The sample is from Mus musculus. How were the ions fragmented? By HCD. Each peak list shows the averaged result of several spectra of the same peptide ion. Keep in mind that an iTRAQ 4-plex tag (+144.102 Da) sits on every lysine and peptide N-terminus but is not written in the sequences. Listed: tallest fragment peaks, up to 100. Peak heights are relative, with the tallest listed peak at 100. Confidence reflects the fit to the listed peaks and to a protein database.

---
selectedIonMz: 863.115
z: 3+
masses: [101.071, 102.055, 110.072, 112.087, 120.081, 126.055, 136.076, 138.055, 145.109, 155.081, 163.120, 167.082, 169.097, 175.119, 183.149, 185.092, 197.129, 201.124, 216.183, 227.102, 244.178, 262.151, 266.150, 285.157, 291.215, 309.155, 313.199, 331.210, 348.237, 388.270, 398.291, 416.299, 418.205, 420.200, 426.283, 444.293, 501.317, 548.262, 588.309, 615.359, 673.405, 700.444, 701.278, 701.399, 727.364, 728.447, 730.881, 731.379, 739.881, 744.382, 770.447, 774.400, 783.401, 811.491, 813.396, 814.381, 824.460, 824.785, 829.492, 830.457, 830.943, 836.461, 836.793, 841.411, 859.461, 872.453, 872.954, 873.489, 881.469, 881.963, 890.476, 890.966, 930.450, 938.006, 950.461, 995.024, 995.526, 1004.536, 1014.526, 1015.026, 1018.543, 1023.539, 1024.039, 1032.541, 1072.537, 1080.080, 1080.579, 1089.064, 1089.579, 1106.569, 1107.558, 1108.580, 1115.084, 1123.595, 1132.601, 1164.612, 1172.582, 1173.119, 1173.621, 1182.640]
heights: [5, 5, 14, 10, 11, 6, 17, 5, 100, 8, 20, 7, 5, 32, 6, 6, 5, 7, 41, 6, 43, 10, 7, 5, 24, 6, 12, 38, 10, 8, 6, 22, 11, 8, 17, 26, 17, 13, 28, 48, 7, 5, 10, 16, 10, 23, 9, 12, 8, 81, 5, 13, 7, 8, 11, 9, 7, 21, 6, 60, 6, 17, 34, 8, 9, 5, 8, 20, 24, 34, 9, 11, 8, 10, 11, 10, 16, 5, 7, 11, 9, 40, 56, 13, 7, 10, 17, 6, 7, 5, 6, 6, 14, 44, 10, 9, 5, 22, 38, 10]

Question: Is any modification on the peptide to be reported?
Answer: Yes, modified as follows: phosphorylation on S16.

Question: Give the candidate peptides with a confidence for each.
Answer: VSIGNITLSPAVSRHS(+79.97)PVQMNR
Confidence: good
Could also be: VSIGNITLS(+79.97)PAVSRHSPVQMNR - speculative
The fragments leave the site open.

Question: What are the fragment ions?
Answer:
  175.119 y1
  420.200 y3
  548.262 y4
  744.382 y6
  930.450 y16²⁺
  1172.582 y21²⁺
  244.178 b1
  331.210 b2
  444.293 b3
  501.317 b4
  615.359 b5
  728.447 b6
  829.492 b7
  770.447 b14²⁺
  813.396 y7-H3PO4
  950.461 y8-H3PO4
  1106.569 y9-H3PO4
  730.881 y13-H3PO4²⁺
  774.400 y14-H3PO4²⁺
  814.381 y14-H2O²⁺
  830.943 y15-H3PO4²⁺
  881.469 y16-H3PO4²⁺
  938.006 y17-H3PO4²⁺
  995.024 y18-H3PO4²⁺
  1023.539 y19-H3PO4²⁺
  1080.080 y20-H3PO4²⁺
  1123.595 y21-H3PO4²⁺
  313.199 b2-H2O
  426.283 b3-H2O
  873.489 b16-H3PO4²⁺
  216.183 a1
  416.299 a3
  700.444 a6
  830.457 precursor-H3PO4³⁺
  167.082 internal SP-H2O
  169.097 internal PA
  185.092 internal SP
  197.129 internal PV
  201.124 internal SI
  285.157 internal IGN
  101.071 Q immonium
  110.072 H immonium
  112.087 R-NH3 immonium
  145.109 whole tag
  731.379 y13-H3PO4²⁺ 13C
  881.963 y16-H3PO4²⁺ 13C
  995.526 y18-H3PO4²⁺ 13C
  1024.039 y19-H3PO4²⁺ 13C
  1080.579 y20-H3PO4²⁺ 13C
  1107.558 y9-H3PO4 13C
  1108.580 y9-H3PO4 13C2

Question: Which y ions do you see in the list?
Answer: y1, y3, y4, y6, y16 and y21.

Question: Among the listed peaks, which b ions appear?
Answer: b1, b2, b3, b4, b5, b6, b7 and b14.

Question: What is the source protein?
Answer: F-BAR domain only protein 2 (Fcho2, Q3UQN2), residues 379 to 400.